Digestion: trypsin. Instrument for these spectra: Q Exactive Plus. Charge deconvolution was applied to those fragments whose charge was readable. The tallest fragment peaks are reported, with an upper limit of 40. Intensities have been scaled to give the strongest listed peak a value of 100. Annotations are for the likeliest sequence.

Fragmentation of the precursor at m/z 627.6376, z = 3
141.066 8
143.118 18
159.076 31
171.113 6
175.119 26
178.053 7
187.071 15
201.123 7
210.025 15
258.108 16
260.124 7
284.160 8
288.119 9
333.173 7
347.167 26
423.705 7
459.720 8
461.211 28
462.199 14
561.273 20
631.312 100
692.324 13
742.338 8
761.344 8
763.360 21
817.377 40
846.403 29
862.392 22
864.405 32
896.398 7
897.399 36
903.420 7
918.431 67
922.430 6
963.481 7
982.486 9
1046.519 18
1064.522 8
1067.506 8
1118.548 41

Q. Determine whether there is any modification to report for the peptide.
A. Yes. Modification entry: carbamidomethylation on E11.

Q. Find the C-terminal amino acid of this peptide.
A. The residue is arginine (R).

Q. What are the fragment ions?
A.
- 631.312: y6
- 918.431: y8
- 1118.548: y10
- 817.377: y7
- 864.405: b8
- 846.403: b8-H2O
- 461.211: y4
- 347.167: y3
- 175.119: y1
- 763.360: b7
- 143.118: internal-AV-CO
- 1046.519: b10-H2O
- 258.108: internal-E(+57.02)A
- 692.324: b6
- 288.119: internal-TE(+57.02)
- 459.720: y8++
- 1064.522: b10
- 201.123: internal-TV
- 963.481: b9
- 423.705: b8-H2O++
- 260.124: internal-TE(+57.02)-CO
- 171.113: internal-AV

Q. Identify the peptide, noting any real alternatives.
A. KYEAEAATVTE(+57.02)AVNGDR
Confidence: 90%

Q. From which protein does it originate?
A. Periplasmic chaperone for outer membrane proteins Skp (SAMN05444388_101224, A0A1M5G2K7), residues 74 to 90; the same sequence is also encoded elsewhere (other genes: 1).

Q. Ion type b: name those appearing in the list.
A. b6, b7, b8, b9 and b10.

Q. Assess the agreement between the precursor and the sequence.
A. The mass error is -0.1 ppm, as the calculated m/z is 627.6377.

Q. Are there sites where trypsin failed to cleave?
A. It contains 1, located after K1.